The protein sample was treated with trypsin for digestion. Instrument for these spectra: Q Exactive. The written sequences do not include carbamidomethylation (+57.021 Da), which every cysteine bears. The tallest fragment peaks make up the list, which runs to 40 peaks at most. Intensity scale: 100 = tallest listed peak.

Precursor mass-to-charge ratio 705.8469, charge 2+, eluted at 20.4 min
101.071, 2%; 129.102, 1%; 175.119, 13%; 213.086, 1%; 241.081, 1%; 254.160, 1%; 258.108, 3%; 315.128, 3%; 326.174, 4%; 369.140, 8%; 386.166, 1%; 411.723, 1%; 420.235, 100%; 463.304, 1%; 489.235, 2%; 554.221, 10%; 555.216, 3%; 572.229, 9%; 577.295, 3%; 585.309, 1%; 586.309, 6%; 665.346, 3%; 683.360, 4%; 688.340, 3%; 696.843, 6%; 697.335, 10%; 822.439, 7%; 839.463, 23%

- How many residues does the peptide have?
  Length: 11 residues.

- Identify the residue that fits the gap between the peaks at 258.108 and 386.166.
  The match is glutamine (Q): gap 128.058, residue mass 128.059.

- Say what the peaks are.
  y6^2 420.235 | y6 839.463 | y1 175.119 | prec-17^2 697.335 | b5-18 554.221 | b5 572.229 | b3-17 369.140 | y6-17 822.439 | prec-18^2 696.843 | y4 586.309 | int QAD 315.128 | y9^2 577.295 | int PRPWQ 665.346 | b2 258.108 | a1 101.071 | y6-17^2 411.723 | int PR 254.160 | int DP 213.086 | b2-17 241.081 | b3 386.166

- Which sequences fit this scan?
  QEQADPRPWQR (prob. 99%)

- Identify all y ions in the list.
  y1, y4, y6 and y9.

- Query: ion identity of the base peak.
  Assignment for m/z 420.235: y6^2, i.e. the last 6 residues (PRPWQR), charge 2+.

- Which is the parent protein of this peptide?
  Glucose-6-phosphate 1-dehydrogenase (zwf, Q1DDQ9), residues 165 to 175.